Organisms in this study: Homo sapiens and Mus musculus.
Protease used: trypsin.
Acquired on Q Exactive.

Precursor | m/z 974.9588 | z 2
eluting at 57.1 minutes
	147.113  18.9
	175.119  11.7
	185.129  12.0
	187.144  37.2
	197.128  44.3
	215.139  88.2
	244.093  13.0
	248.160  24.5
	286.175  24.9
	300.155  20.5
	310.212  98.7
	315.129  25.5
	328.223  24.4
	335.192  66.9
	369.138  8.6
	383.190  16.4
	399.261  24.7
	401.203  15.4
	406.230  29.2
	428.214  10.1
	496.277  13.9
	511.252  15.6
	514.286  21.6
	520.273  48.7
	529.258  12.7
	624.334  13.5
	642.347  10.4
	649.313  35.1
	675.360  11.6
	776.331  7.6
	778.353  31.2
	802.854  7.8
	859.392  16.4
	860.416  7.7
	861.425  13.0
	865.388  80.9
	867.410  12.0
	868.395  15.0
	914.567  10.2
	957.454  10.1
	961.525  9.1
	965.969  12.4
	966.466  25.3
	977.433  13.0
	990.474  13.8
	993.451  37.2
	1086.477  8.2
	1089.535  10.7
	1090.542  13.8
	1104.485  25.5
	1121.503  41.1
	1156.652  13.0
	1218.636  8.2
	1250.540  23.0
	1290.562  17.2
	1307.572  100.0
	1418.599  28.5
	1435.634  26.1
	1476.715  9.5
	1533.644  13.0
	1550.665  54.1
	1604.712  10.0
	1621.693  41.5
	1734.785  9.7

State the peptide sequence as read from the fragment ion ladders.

The precursor at m/z 974.9588 with charge 2+ has a neutral mass of 1947.903 Da.

y ions read from the C-terminal end; the starting point is water plus a proton (19.018):
y1 147.113: +128.095 = K
y2 248.160: +101.047 = T
y3 335.192: +87.032 = S
y4 406.230: +71.038 = A
y5 520.273: +114.043 = N
y6 649.313: +129.040 = E
y7 778.353: +129.040 = E
y8 865.388: +87.035 = S
y9 993.451: +128.063 = Q
y10 1121.503: +128.052 = Q
y11 1250.540: +129.037 = E
y12 1307.572: +57.032 = G
y13 1435.634: +128.062 = Q
y14 1550.665: +115.031 = D
y15 1621.693: +71.028 = A
y16 1734.785: +113.092 = L/I
Last y -> MH+ (whole peptide): 214.13 = a gap that could be L/I + T

b series | from N-terminus | start H+ (1.007):
b2 215.139: +214.132 = a gap that could be L/I + T
b3 328.223: +113.084 = L/I
b4 399.261: +71.038 = A
b5 514.286: +115.025 = D
b6 642.347: +128.061 = Q

Together the steps give <214.132>LADQGEQQSEENASTK, with each open stretch written as its mass. Each L may be isoleucine.

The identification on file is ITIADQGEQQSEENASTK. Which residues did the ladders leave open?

Gap 214.132 -> IT (214.132)
The peptide's calculated mass is 1947.902 Da.

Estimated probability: 99%
Fragment annotation: 1307.572 [y12] | 310.212 [b3-H2O] | 215.139 [b2] | 865.388 [y8] | 335.192 [y3] | 1550.665 [y14] | 520.273 [y5] | 197.128 [b2-H2O] | 1621.693 [y15] | 1121.503 [y10] | 187.144 [a2] | 993.451 [y9] | 649.313 [y6] | 778.353 [y7] | 406.230 [y4] | 1418.599 [y13-NH3] | 1435.634 [y13] | 1104.485 [y10-NH3] | 315.129 [internal-ADQ] | 286.175 [internal-TIA] | 399.261 [b4] | 248.160 [y2] | 328.223 [b3] | 1250.540 [y11] | 514.286 [b5] | 300.155 [internal-IAD] | 147.113 [y1] | 1290.562 [y12-NH3] | 401.203 [internal-TIAD] | 496.277 [b5-H2O] | 624.334 [b6-H2O] | 244.093 [internal-DQ] | 1533.644 [y14-NH3] | 185.129 [internal-IA] | 642.347 [b6] | 428.214 [internal-IADQ] | 1734.785 [y16]